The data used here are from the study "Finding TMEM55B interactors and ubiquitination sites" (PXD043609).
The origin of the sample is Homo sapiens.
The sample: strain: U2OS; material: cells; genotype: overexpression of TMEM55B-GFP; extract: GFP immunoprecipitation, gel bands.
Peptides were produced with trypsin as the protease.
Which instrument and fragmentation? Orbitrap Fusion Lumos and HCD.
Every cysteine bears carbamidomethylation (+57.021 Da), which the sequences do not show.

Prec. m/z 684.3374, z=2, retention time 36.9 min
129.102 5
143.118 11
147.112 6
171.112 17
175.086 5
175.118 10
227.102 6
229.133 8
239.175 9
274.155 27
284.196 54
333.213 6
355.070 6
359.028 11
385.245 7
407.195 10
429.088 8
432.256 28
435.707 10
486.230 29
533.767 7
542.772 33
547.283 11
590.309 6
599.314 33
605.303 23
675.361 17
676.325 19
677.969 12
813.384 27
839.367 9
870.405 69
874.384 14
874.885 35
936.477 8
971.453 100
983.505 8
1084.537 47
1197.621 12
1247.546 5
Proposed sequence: GTPEETGSYLVSK, probability 90%
Modified residues: none
Elemental formula: C59H94N14O23
Monoisotopic mass: 1366.6616 Da
Error: -1.0 ppm
Backbone bonds with an ion: 4 of 12
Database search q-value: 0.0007
Source protein: Mucosa-associated lymphoid tissue lymphoma translocation protein 1 (MALT1, Q9UDY8)
Organism: Homo sapiens
Observed mass: 1366.660 Da
Order not fixed by the main ion series: G1-T2, P3-E4, E5-L10, V11-S12
Fragment ions: 129.102: y(1)-H2O | 147.112: y(1) | 333.213: y(3) | 605.303: y(11)++ | 983.505: y(9)